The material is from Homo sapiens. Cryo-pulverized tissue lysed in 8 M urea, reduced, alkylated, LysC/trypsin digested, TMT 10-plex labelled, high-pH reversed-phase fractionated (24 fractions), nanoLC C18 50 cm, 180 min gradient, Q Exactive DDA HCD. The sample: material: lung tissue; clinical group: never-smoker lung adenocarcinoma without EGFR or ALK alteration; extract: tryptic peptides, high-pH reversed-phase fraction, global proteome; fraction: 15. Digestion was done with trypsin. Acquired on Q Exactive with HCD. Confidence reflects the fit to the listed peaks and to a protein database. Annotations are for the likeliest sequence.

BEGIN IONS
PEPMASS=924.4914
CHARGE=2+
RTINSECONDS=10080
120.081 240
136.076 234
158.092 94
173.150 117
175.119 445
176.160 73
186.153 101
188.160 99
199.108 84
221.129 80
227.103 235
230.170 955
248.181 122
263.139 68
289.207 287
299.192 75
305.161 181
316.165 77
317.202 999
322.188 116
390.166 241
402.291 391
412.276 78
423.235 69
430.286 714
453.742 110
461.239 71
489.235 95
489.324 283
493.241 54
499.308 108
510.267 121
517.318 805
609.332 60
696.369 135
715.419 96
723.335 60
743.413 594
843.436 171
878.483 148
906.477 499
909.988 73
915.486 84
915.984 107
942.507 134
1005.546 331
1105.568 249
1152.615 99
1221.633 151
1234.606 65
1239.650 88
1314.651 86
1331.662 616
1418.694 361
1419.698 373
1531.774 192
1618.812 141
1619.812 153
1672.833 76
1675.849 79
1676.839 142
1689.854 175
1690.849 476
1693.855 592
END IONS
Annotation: y1 +R 175.119; y2 +F 322.188; y3 +T 423.235; y4 +S 510.267; y5 +V 609.332; y6 +S 696.369; y7 +F 843.436; y8 +V 942.507; y9 +Y 1105.568; y10 +E 1234.606; y11 +P 1331.662; y12 +S 1418.694; y13 +L 1531.774; b1 +(+229.16)-S 317.202; b2 +L 430.286; b3 +S 517.318; b5 +PE 743.413; b6 +Y 906.477; b7 +V 1005.546; b8 +F 1152.615; b9 +S 1239.650; y1-NH3 158.092; y2-NH3 305.161; y4-NH3 493.241; b2-H2O 412.276; b3-H2O 499.308; b9-H2O 1221.633; a1 289.207; a2 402.291; a3 489.324; a5 715.419; a6 878.483; parent-H2O 2+ 915.486; parent-NH3 2+ 915.984; int PE-CO 199.108; int PE 227.103; int YV 263.139; int PEY 390.166; int PEYV 489.235; int PEYVFS 723.335; F immonium 120.081; Y immonium 136.076; cleaved tag 230.170; y12 M+1 1419.698
Best hit: (+229.16)-SLSPEYVFSVSTFR, 99%
Modifications: a TMT 6/10/11-plex tag on the N-terminus
Formula: C83[13C]4H131N18[15N]O25
Calculated mass: 1846.9668 Da
Precursor mass error: +0.8 ppm
Intensity explained: 80%
Organism: Homo sapiens
Termini: one end was not made by the enzyme
Order not fixed by the main ion series: none